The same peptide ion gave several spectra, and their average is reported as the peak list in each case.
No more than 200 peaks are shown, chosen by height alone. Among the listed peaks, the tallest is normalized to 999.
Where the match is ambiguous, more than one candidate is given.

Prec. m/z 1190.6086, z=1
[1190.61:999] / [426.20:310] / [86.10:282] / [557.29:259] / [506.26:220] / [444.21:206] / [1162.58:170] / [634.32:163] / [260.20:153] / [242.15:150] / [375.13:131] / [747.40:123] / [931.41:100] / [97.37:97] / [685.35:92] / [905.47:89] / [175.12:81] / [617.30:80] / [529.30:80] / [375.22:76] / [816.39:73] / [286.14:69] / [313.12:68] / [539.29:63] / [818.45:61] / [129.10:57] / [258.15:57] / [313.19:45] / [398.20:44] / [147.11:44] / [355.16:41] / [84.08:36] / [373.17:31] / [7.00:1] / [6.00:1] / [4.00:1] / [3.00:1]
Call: DGISALQMDIK, probability 99%
Modified residues: none; Formula: C50H87N13O18S; Matched intensity: 89%; From protein: Polyribonucleotide nucleotidyltransferase (pnp, P05055); Protein's organism: Escherichia coli; Order not shown by the fragments: D1-I3
Fragment ions: 1190.61 (parent), 426.20 (b5-H2O), 86.10 (immonium L/I), 557.29 (b6), 506.26 (y4), 444.21 (b5), 634.32 (y5), 260.20 (y2), 242.15 (internal LQ), 375.13 (internal QMD), 747.40 (y6), 931.41 (b9), 685.35 (b7), 905.47 (y8), 617.30 (y5-NH3), 529.30 (a6), 375.22 (y3), 816.39 (b8), 286.14 (b3), 539.29 (b6-H2O), 818.45 (y7), 129.10 (y1-H2O), 258.15 (a3), 313.19 (internal ALQ), 147.11 (y1), 84.08 (immonium K-NH3), 373.17 (b4)

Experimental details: The biological material was derived from Escherichia coli. Note that fragmentation was by HCD.